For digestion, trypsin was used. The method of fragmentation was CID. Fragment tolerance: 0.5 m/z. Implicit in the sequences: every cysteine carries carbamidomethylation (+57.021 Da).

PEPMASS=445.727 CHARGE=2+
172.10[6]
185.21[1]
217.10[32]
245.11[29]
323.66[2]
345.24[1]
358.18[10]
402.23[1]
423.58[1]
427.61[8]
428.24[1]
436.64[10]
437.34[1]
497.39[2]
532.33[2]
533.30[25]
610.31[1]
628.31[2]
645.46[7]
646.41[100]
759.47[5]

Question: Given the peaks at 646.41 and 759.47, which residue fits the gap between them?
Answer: Gap of 113.06 observed, consistent with residue mass 113.08 for leucine or isoleucine (L/I).

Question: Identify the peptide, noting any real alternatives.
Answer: MILSTCR[Label:13C(6)15N(4)]
Reliability: 99%

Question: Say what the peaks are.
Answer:
  185.21 y1
  217.10 a2
  245.11 b2
  345.24 y2
  358.18 b3
  436.64 prec-H2O^2
  533.30 y4
  646.41 y5
  759.47 y6